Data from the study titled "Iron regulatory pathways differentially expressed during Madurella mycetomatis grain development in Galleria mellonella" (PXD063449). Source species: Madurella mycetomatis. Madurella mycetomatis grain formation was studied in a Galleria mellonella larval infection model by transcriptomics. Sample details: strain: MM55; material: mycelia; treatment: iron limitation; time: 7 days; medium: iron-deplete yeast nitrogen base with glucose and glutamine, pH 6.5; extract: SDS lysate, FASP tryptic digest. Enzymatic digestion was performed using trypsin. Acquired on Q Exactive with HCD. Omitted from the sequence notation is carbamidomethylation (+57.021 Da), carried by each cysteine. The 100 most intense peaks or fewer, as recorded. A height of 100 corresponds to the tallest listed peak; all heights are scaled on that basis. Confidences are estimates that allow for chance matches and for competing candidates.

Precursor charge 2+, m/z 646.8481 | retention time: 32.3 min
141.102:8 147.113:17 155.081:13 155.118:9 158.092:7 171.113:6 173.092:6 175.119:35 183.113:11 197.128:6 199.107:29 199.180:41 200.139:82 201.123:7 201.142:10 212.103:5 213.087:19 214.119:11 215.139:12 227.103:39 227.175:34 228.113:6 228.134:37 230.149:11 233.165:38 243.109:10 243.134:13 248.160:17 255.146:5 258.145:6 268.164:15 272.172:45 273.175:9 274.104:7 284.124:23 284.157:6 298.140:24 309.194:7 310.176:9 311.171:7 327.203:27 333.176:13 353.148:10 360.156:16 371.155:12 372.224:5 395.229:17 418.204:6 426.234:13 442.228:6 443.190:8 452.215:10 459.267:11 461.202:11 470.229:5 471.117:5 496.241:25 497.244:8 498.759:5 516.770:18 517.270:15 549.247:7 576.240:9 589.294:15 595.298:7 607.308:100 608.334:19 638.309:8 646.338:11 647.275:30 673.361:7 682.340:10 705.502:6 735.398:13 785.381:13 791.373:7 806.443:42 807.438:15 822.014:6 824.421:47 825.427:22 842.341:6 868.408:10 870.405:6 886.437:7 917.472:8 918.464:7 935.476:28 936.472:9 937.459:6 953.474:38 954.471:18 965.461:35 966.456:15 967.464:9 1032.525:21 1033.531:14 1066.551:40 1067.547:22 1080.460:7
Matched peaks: 147.113 is y1 | 230.149 is y2-H2O | 233.165 is a2 | 248.160 is y2 | 298.140 is int PEA | 360.156 is int PDF | 395.229 is y3 | 426.234 is int PEAK | 461.202 is int PDFT | 516.770 is y9++ | 517.270 is y9++ isotope | 589.294 is y5-H2O | 607.308 is y5 | 638.309 is int PEAKPD | 735.398 is y6 | 806.443 is y7 | 917.472 is y8-H2O | 935.476 is y8 | 936.472 is y8 isotope | 1032.525 is y9 | 1033.531 is y9 isotope
Top candidate: LFPEAKPDFTK
P(correct): 99%
Elemental formula: C62H93N13O17
Calculated monoisotopic mass: 1291.6812 Da
Error: +0.3 ppm
Intensity explained: 28%
Bond coverage: 8 of 10
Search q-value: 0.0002
From protein: Pyruvate kinase (G0Z839)
Residues: 207-217
Species: Madurella mycetomatis
Measured neutral mass: 1291.682 Da
Specificity: one end was not made by the enzyme
Stretches of unproven order: L1-F2, P7-D8